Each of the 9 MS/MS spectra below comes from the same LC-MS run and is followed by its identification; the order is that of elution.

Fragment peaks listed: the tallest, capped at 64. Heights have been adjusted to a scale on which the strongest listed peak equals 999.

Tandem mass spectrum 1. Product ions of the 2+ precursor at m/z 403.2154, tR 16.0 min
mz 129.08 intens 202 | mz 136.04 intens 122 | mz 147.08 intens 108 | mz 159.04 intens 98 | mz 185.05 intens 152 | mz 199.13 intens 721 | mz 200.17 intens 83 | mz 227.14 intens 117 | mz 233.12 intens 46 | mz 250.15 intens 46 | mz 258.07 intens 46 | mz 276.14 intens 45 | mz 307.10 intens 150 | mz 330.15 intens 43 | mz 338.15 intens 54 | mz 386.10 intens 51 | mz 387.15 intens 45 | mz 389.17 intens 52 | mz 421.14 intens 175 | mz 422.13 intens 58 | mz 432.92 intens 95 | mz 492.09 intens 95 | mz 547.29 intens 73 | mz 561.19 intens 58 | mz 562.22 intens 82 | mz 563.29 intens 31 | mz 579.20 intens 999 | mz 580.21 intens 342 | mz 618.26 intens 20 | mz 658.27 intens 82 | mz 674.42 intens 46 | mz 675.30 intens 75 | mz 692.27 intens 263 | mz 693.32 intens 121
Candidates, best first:
- IISANGCK (confidence 0.90)
Ion assignments:
| m/z | ion |
|---|---|
| 579.20 | y6 |
| 199.13 | a2 |
| 580.21 | y6 iso1 |
| 692.27 | y7 |
| 129.08 | y1-H2O |
| 421.14 | y4 |
| 307.10 | y3 |
| 693.32 | y7 iso1 |
| 227.14 | b2 |
| 147.08 | y1 |
| 492.09 | y5 |
| 562.22 | y6-NH3 |
| 675.30 | y7-NH3 |
| 561.19 | y6-H2O |
| 422.13 | y4 iso1 |
| 233.12 | y2-NH3 |
| 250.15 | y2 |
| 674.42 | y7-H2O |
| 563.29 | y6-NH3 iso1 |

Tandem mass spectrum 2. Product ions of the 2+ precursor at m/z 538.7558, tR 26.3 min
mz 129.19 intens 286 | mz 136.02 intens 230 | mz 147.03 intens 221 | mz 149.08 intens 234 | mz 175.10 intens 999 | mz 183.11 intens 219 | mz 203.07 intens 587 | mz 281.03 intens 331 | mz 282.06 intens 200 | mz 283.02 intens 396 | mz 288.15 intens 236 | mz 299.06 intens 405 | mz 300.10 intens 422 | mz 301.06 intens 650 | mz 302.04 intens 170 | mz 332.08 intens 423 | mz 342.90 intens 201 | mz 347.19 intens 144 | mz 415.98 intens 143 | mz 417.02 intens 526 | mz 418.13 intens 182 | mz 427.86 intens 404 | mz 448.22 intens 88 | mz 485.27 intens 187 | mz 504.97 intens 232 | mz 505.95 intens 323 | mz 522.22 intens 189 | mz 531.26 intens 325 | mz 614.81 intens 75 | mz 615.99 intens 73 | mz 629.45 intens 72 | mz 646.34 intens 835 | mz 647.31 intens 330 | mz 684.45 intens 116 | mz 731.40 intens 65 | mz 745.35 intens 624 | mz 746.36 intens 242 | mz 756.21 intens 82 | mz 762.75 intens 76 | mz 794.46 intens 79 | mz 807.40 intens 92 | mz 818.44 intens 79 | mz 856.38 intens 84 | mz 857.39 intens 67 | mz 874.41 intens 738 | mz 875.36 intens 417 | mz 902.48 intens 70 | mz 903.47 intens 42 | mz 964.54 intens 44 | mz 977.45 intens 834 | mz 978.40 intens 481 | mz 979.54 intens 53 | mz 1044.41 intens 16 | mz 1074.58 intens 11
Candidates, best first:
- VCEVDNELR (confidence 0.90)
Ion assignments:
| m/z | ion |
|---|---|
| 175.10 | y1 or a2 |
| 646.34 | y5 |
| 977.45 | y8 |
| 874.41 | y7 |
| 745.35 | y6 |
| 203.07 | b2 |
| 417.02 | y3 |
| 978.40 | y8 iso1 |
| 332.08 | b3 |
| 875.36 | y7 iso1 |
| 647.31 | y5 iso1 |
| 531.26 | y4 |
| 746.36 | y6 iso1 |
| 288.15 | y2 |
| 418.13 | y3 iso1 |
| 856.38 | y7-H2O |
| 902.48 | b8 |
| 903.47 | b8 iso1 |

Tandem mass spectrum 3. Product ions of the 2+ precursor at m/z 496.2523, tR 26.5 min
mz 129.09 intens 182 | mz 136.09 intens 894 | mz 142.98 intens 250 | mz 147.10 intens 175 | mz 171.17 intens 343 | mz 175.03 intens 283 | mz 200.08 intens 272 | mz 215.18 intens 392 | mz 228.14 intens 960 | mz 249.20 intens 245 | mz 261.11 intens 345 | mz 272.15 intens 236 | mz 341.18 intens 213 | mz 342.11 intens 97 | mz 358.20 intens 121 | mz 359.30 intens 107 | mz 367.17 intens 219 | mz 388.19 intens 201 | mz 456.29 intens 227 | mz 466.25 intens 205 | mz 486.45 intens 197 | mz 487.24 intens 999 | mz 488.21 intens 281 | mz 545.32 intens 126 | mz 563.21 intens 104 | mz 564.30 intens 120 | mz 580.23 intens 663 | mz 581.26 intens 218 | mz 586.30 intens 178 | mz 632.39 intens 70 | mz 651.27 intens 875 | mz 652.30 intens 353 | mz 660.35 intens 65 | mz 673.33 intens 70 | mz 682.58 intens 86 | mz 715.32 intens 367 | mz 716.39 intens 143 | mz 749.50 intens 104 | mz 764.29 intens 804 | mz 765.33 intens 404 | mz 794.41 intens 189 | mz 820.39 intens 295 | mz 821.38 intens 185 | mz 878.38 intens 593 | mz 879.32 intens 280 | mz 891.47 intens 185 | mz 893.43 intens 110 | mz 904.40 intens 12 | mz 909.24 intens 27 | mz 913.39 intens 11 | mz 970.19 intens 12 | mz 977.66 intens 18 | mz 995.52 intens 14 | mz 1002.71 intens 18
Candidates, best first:
- INLANCTSR (confidence 0.90)
Ion assignments:
| m/z | ion |
|---|---|
| 487.24 | parent-H2O 2+ |
| 228.14 | b2 |
| 651.27 | y6 |
| 764.29 | y7 |
| 580.23 | y5 |
| 878.38 | y8 |
| 765.33 | y7 iso1 |
| 652.30 | y6 iso1 |
| 175.03 | y1 |
| 879.32 | y8 iso1 |
| 200.08 | a2 |
| 581.26 | y5 iso1 |
| 341.18 | b3 |
| 466.25 | y4 |
| 563.21 | y5-NH3 |

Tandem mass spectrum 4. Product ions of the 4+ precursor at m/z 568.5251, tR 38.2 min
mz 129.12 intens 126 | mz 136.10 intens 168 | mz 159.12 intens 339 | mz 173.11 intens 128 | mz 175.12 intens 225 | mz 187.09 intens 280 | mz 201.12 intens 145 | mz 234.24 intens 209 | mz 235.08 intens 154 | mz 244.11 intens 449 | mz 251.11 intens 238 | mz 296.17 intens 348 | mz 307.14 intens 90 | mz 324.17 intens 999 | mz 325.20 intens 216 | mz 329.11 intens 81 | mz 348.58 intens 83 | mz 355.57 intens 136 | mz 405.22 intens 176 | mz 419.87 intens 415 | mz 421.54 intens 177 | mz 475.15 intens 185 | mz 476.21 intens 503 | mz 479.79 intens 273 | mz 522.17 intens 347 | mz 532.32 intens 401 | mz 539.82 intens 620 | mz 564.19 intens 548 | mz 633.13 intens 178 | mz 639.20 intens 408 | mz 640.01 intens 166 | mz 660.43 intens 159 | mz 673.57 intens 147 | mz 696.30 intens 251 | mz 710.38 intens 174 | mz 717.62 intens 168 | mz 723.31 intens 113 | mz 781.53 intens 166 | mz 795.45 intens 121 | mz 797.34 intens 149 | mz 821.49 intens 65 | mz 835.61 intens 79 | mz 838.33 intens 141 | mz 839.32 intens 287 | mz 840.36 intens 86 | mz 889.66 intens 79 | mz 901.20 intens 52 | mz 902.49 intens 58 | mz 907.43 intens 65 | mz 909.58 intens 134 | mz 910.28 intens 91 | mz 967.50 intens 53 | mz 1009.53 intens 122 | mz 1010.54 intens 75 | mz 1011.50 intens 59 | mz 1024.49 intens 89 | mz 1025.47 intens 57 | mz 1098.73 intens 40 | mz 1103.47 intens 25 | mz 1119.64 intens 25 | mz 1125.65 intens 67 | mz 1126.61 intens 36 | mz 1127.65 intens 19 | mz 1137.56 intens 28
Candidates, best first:
- DAGLHCLELGHTGEAGPHAMVR (confidence 0.90)
Ion assignments:
| m/z | ion |
|---|---|
| 564.19 | parent-H2O 4+ |
| 476.21 | y4 |
| 244.11 | b3 |
| 419.87 | y8 2+ |
| 639.20 | y18 3+ |
| 159.12 | a2 |
| 839.32 | b8 |
| 187.09 | b2 |
| 175.12 | y1 |
| 405.22 | y3 |
| 710.38 | y6 |
| 717.62 | b14 2+ |
| 781.53 | y15 2+ or b16 2+ |
| 660.43 | y13 2+ |
| 838.33 | y8 or y16 2+ |
| 1009.53 | b10 |
| 307.14 | y5 2+ |
| 1024.49 | y10 |
| 840.36 | b8 iso1 |
| 1010.54 | b10 iso1 |
| 1125.65 | y11 |
| 1025.47 | y10 iso1 |
| 967.50 | y9 |
| 1126.61 | y11 iso1 |

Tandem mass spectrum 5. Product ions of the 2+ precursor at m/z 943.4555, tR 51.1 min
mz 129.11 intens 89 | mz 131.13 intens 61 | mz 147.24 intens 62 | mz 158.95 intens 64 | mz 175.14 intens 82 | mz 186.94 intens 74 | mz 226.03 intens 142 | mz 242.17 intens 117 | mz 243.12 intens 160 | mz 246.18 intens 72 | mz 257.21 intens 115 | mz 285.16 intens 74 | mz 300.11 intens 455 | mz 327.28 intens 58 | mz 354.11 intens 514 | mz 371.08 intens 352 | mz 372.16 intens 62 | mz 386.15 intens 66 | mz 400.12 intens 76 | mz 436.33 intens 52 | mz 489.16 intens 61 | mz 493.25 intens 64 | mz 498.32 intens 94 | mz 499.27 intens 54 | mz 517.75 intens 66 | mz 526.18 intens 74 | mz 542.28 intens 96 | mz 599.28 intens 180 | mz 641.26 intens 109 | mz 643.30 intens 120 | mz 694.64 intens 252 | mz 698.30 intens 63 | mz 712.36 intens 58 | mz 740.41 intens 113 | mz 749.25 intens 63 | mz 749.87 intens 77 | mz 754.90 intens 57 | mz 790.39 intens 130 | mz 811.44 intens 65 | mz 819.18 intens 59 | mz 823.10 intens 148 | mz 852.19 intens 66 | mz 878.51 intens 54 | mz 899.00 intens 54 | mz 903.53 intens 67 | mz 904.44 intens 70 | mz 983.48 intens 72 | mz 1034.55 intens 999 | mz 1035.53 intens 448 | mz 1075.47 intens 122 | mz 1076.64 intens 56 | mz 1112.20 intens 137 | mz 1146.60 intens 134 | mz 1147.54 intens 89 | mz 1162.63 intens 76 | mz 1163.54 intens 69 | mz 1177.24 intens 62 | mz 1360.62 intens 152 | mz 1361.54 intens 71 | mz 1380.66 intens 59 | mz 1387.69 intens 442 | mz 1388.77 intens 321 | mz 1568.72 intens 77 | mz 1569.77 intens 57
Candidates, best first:
- LQFHDVAGDIFHQQCK (confidence 0.90)
Ion assignments:
| m/z | ion |
|---|---|
| 371.08 | b3-H2O |
| 1360.62 | y12 |
| 823.10 | y14 2+ |
| 1146.60 | y10 |
| 790.39 | y6 |
| 1075.47 | y9 |
| 643.30 | y5 |
| 242.17 | b2 |
| 740.41 | b6 |
| 641.26 | b5 |
| 498.32 | a4 |
| 1147.54 | y10 iso1 |
| 129.11 | y1-H2O |
| 526.18 | b4 |
| 983.48 | b9 |
| 1361.54 | y12 iso1 |
| 903.53 | y7 |
| 811.44 | b7 |
| 147.24 | y1 |
| 489.16 | y4-NH3 |
| 1380.66 | b12 |
| 712.36 | a6 |
| 754.90 | b13 2+ |
| 1076.64 | y9 iso1 |

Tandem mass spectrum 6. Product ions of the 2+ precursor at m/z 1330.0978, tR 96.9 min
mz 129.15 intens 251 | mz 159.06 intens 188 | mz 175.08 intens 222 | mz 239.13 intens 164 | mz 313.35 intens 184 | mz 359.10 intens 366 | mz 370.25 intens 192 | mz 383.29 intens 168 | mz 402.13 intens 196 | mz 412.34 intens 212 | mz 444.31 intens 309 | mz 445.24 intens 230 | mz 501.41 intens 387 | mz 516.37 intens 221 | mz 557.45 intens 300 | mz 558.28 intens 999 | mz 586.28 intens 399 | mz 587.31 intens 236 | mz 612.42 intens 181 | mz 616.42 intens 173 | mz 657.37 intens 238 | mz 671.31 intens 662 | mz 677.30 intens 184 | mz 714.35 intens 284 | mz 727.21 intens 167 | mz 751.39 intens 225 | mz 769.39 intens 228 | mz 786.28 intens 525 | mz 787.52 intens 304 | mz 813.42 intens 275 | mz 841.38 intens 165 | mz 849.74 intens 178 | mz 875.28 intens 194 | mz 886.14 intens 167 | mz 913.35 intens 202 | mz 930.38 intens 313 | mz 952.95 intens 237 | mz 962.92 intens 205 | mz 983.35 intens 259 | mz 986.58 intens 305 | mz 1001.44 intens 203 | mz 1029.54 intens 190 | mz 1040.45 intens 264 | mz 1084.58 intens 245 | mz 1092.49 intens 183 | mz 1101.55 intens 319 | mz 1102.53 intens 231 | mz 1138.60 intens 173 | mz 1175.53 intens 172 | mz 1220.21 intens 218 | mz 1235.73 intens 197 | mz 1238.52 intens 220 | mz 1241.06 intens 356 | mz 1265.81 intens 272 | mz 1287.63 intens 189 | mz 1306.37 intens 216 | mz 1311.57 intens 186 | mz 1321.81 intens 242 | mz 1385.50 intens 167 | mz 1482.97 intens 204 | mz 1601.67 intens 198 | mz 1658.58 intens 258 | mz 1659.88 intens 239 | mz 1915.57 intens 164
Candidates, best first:
- MGIGLGSENAAGPCNWDEADIGPWAK (confidence 0.90)
Ion assignments:
| m/z | ion |
|---|---|
| 558.28 | y5 |
| 671.31 | y6 |
| 786.28 | y7 |
| 501.41 | y4 |
| 359.10 | b4 |
| 1101.55 | y10 |
| 930.38 | b10 |
| 444.31 | a5 |
| 986.58 | y9 |
| 1040.45 | b12-H2O |
| 983.35 | b11-H2O |
| 1658.58 | y15 |
| 129.15 | y1-H2O |
| 1084.58 | y10-NH3 |
| 1102.53 | y10 iso1 |
| 769.39 | y7-NH3 |
| 1001.44 | b11 |
| 913.35 | b10-NH3 |
| 1601.67 | y14 |
| 1287.63 | y11 |
| 159.06 | imm(W) |
| 1138.60 | b13-NH3 |
| 616.42 | b7 |
| 727.21 | b8-H2O |
| 841.38 | b9-H2O |

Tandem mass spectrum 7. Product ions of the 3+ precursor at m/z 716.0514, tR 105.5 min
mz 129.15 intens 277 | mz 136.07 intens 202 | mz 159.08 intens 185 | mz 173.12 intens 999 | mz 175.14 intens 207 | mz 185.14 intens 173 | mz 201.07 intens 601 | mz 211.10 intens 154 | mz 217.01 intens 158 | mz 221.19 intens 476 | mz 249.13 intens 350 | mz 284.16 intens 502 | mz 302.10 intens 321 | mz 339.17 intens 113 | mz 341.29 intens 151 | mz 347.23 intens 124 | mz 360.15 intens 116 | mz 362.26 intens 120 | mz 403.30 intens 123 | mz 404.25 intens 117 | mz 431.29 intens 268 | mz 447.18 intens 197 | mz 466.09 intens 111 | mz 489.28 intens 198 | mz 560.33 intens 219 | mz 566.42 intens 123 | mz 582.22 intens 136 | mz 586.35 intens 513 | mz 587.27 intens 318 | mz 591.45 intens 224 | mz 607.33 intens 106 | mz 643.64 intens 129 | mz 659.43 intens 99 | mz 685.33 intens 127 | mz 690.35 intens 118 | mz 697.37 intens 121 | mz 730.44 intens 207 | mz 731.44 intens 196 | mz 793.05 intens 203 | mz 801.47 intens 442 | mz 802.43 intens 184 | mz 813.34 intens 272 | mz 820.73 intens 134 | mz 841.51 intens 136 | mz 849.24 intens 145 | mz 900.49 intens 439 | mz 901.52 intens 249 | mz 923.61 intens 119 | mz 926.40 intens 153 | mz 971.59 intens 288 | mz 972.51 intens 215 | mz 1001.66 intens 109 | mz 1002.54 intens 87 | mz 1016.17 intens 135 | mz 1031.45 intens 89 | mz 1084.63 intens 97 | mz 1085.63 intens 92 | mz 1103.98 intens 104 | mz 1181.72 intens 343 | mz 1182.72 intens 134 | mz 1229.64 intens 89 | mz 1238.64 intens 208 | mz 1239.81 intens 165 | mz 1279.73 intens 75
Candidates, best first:
- SITFLCGDAGPLAVAAVLYHK (confidence 0.90)
Ion assignments:
| m/z | ion |
|---|---|
| 173.12 | a2 |
| 201.07 | b2 |
| 284.16 | y2 |
| 801.47 | y7 |
| 900.49 | y8 |
| 1181.72 | y11 |
| 302.10 | b3 |
| 971.59 | y9 |
| 129.15 | y1-H2O |
| 431.29 | b4-H2O |
| 901.52 | y8 iso1 |
| 591.45 | y11 2+ |
| 560.33 | y4 |
| 972.51 | y9 iso1 |
| 1238.64 | y12 |
| 730.44 | y6 |
| 793.05 | y16 2+ |
| 136.07 | imm(Y) |
| 447.18 | y3 |
| 802.43 | y7 iso1 |
| 1239.81 | y12 iso1 |
| 1182.72 | y11 iso1 |
| 659.43 | y5 |
| 1084.63 | y10 |

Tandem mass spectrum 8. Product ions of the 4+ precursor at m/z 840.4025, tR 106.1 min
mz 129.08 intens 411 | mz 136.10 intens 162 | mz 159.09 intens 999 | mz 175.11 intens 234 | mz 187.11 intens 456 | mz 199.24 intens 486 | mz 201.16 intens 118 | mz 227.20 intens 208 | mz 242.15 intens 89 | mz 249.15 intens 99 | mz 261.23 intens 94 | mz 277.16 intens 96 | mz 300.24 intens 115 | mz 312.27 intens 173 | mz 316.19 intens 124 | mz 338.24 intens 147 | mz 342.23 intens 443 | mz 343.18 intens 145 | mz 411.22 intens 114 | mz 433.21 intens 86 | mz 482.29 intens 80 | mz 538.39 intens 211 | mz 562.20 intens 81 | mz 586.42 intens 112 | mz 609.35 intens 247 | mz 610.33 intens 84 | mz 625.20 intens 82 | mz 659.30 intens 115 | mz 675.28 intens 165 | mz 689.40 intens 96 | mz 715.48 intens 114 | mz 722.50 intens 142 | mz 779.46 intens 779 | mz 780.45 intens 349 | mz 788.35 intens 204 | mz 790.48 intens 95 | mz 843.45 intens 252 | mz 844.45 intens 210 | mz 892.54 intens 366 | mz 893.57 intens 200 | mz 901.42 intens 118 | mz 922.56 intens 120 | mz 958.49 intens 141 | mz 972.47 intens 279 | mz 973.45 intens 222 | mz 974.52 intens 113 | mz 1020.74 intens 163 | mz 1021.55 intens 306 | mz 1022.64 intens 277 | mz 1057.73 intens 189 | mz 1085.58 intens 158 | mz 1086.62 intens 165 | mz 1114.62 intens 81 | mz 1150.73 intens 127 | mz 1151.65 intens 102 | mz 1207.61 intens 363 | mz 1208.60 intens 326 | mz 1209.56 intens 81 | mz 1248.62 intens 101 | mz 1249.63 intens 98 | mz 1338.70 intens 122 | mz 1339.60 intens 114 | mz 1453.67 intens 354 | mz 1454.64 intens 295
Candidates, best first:
- SVLGGDCLLKFSLDVCEAMEYLEGNNFVHR (confidence 0.90)
Ion assignments:
| m/z | ion |
|---|---|
| 159.09 | a2 |
| 187.11 | b2 |
| 972.47 | y8 |
| 843.45 | y7 |
| 175.11 | y1 |
| 973.45 | y8 iso1 |
| 312.27 | y2 |
| 1020.74 | y27 3+ |
| 136.10 | imm(Y) |
| 1085.58 | y9 |
| 300.24 | b3 |
| 411.22 | y3 |
| 1248.62 | y10 |
| 1249.63 | y10 iso1 |
| 689.40 | y11 2+ |
| 790.48 | y13 2+ |

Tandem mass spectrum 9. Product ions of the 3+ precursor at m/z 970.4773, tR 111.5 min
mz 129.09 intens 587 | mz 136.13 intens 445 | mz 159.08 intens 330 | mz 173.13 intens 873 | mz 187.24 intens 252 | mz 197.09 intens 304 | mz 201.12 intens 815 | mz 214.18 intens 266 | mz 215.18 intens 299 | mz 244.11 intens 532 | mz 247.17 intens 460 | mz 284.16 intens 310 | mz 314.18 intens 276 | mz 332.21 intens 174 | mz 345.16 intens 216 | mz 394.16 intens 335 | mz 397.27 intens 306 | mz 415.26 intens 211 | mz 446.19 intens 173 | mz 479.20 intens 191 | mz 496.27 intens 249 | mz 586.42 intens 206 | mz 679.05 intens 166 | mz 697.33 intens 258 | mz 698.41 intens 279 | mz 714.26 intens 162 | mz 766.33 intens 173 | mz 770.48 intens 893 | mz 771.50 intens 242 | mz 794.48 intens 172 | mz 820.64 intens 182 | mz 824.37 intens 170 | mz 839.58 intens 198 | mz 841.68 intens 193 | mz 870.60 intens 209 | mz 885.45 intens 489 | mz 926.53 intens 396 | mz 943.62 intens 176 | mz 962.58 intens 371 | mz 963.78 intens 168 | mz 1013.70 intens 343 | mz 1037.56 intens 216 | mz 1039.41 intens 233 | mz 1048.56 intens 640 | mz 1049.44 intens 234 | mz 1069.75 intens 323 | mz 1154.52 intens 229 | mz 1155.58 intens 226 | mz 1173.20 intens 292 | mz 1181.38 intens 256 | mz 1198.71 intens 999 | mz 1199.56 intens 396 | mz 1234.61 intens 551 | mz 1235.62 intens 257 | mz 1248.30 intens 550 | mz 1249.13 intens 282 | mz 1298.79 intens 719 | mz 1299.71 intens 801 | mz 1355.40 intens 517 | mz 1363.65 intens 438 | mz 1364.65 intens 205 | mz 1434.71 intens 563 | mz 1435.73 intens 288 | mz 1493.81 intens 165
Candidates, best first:
- SIITVEELTEIERLEDLDTCMMTPK (confidence 0.90)
Ion assignments:
| m/z | ion |
|---|---|
| 1198.71 | y20 2+ |
| 173.13 | a2 |
| 201.12 | b2 |
| 1298.79 | y22 2+ |
| 129.09 | y1-H2O |
| 1248.30 | y21 2+ |
| 244.11 | y2 |
| 1355.40 | y23 2+ |
| 885.45 | b8 |
| 926.53 | y8 |
| 962.58 | y16 2+ |
| 1069.75 | y18 2+ |
| 397.27 | b4-H2O |
| 314.18 | b3 |
| 496.27 | b5-H2O |
| 1039.41 | y9 |
| 1154.52 | y10 |
| 345.16 | y3 |
| 415.26 | b4 |
| 841.68 | y14 2+ |

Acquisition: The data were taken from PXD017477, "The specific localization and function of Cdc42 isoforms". Taxon: Homo sapiens. GFP-Trap pull-down from transfected HEK cell lysates, on-bead trypsin/LysC digestion, C18 StageTip desalting; nanoLC C18 50 cm, 100 min gradient, Orbitrap Fusion with HCD and ion-trap MS/MS; Sequest HT/Proteome Discoverer search results (.msf). Recorded for this sample: strain: HEK; material: cell lysate; extract: GFP-Trap immunoprecipitation, on-bead trypsin/LysC digest; time: 2 days after transfection. Peptides were produced with trypsin as the protease. Fragmentation by HCD; spectra measured on Orbitrap Fusion. Fragment m/z values are accurate only to about 0.5.